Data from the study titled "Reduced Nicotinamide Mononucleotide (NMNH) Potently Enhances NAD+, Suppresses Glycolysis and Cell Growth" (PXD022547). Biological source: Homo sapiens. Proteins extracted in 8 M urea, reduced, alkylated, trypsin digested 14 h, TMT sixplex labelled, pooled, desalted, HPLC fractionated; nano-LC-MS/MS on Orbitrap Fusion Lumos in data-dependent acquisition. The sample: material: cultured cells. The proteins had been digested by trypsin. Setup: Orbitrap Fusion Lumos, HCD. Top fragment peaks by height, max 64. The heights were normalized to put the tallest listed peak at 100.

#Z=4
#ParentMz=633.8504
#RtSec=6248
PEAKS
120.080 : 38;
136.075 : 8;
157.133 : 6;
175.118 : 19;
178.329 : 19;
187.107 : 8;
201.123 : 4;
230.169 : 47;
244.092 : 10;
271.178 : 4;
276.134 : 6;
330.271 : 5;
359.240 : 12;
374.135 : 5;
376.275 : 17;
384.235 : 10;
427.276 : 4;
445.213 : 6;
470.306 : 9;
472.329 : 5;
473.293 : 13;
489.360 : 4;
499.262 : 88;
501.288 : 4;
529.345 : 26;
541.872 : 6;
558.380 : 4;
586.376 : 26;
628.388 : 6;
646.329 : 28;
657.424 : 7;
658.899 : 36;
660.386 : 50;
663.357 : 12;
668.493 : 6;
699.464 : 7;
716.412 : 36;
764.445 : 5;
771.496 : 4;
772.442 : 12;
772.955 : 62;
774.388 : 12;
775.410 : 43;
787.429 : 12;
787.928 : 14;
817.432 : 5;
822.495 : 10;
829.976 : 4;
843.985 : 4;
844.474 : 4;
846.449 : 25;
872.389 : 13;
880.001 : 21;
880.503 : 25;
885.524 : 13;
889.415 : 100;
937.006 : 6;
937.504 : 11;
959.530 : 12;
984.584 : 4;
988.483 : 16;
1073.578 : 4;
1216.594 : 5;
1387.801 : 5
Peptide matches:
1. RNLDFQDVLDK(+229.16)LADMGIAIR (0.99)
Monoisotopic mass: 2531.3733 Da | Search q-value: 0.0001 | Neutral mass: 2531.372 Da | Stretches of unproven order: R1-L3, A18-I19
Fragment assignments:
imm(F)	120.08
y_1	175.12
cleaved tag	230.17
internal-QD	244.09
y_2-NH3	271.18
internal-FQ	276.13
y_3	359.24
b_3	384.24
b_7++	445.21
y_4	472.33
internal-DK(+229.16)	473.29
b_4	499.26
y_5	529.35
internal-LDK(+229.16)	586.38
b_5	646.33
y_10++	658.90
y_6	660.39
internal-LDK(+229.16)L	699.46
y_11++	716.41
y_12-NH3++	764.45
y_12++	772.96
b_6	774.39
y_7	775.41
b_11++	787.43
b_11++ isotope	787.93
y_13++	822.50
y_8	846.45
b_7-NH3	872.39
y_14++	880.00
y_14++ isotope	880.50
b_7	889.42
b_14++	937.01
b_14++ isotope	937.50
y_9	959.53
b_8	988.48
b_10	1216.59